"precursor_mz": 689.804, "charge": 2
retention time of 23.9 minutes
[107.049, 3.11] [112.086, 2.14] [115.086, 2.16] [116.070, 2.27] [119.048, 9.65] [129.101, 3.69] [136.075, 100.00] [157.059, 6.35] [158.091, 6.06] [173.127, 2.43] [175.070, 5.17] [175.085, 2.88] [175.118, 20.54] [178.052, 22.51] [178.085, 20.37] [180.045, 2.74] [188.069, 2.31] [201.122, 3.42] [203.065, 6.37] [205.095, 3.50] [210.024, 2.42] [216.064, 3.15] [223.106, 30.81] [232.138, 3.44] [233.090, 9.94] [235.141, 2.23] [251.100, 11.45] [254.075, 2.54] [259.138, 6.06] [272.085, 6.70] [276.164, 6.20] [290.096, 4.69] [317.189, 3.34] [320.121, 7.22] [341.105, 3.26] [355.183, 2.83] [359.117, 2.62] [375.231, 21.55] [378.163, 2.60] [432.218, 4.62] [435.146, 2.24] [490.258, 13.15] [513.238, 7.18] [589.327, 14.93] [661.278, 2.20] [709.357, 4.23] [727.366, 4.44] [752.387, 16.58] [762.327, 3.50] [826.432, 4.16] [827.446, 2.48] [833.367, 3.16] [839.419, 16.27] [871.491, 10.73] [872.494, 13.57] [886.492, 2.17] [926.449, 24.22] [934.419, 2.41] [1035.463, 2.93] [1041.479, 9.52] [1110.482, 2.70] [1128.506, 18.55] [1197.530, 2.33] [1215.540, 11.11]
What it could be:
  YSSDSSYVDVTR (confidence 99%)
Intensity explained: 69%
Bond coverage: 11 of 11
Protein: BldKB, putative ABC transport system lipoprotein (bldKB, Q93IU2)
Organism: Streptomyces coelicolor
Measured neutral mass: 1377.593 Da
Fragment annotation:
[107.049, 3.11](unassigned) [112.086, 2.14](imm(R-NH3)) [115.086, 2.16](unassigned) [116.070, 2.27](unassigned) [119.048, 9.65](unassigned) [129.101, 3.69](unassigned) [136.075, 100.00](imm(Y)) [157.059, 6.35](int. SS-H2O) [158.091, 6.06](y1-NH3) [173.127, 2.43](int. VT-CO) [175.070, 5.17](int. SS) [175.085, 2.88](unassigned) [175.118, 20.54](y1) [178.052, 22.51](unassigned) [178.085, 20.37](unassigned) [180.045, 2.74](unassigned) [188.069, 2.31](unassigned) [201.122, 3.42](int. VT) [203.065, 6.37](int. SD) [205.095, 3.50](unassigned) [210.024, 2.42](unassigned) [216.064, 3.15](unassigned) [223.106, 30.81](a2) [232.138, 3.44](unassigned) [233.090, 9.94](b2-H2O) [235.141, 2.23](unassigned) [251.100, 11.45](b2) [254.075, 2.54](unassigned) [259.138, 6.06](y2-NH3) [272.085, 6.70](int. SSD-H2O) [276.164, 6.20](y2) [290.096, 4.69](int. SSD) [317.189, 3.34](unassigned) [320.121, 7.22](b3-H2O) [341.105, 3.26](unassigned) [355.183, 2.83](unassigned) [359.117, 2.62](unassigned) [375.231, 21.55](y3) [378.163, 2.60](int. YVD) [432.218, 4.62](unassigned) [435.146, 2.24](b4-H2O) [490.258, 13.15](y4) [513.238, 7.18](unassigned) [589.327, 14.93](y5) [661.278, 2.20](unassigned) [709.357, 4.23](unassigned) [727.366, 4.44](unassigned) [752.387, 16.58](y6) [762.327, 3.50](unassigned) [826.432, 4.16](unassigned) [827.446, 2.48](unassigned) [833.367, 3.16](unassigned) [839.419, 16.27](y7) [871.491, 10.73](unassigned) [872.494, 13.57](unassigned) [886.492, 2.17](unassigned) [926.449, 24.22](y8) [934.419, 2.41](unassigned) [1035.463, 2.93](unassigned) [1041.479, 9.52](y9) [1110.482, 2.70](unassigned) [1128.506, 18.55](y10) [1197.530, 2.33](y11-H2O) [1215.540, 11.11](y11)

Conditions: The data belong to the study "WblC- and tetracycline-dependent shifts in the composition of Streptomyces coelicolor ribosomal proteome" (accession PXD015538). Biological source: Streptomyces coelicolor A3(2). The sample: strain: A3(2); material: 70S ribosome fraction; genotype: wblC deletion mutant; treatment: tetracycline; dose: 0.25 µg/ml; time: 2 h. Digestion of the proteins employed trypsin. Mass spectrometer Q Exactive, fragmentation HCD.